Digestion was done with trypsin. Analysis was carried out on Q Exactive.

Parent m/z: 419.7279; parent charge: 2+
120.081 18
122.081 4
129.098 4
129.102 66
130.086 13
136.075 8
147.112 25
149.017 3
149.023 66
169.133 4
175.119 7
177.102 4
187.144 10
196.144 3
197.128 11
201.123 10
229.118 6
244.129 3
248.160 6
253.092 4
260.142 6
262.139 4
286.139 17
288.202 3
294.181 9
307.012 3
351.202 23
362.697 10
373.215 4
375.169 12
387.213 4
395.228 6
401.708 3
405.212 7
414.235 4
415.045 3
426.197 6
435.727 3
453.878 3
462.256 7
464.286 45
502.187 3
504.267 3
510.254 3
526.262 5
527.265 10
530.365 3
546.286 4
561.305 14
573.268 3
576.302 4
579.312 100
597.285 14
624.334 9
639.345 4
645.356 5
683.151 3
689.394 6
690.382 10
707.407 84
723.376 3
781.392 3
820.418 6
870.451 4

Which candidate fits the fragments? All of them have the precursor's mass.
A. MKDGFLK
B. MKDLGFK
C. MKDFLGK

B, MKDLGFK. b and y ion matches: 6 for A, 8 for B and 6 for C.

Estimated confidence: firm
Annotation: y1 = 147.11; y2 = 294.18; y3 = 351.20; y4 = 464.29; y5 = 579.31; y6 = 707.41; b2 = 260.14; b3 = 375.17; y1-18 = 129.10; y1-17 = 130.09; y5-18 = 561.31; y6-18 = 689.39; y6-17 = 690.38; b5-18 = 527.27; int(DL-28) = 201.12; int(DL) = 229.12; int(KD) = 244.13; int(DLG) = 286.14; int(KDLG) = 414.24; imm. F = 120.08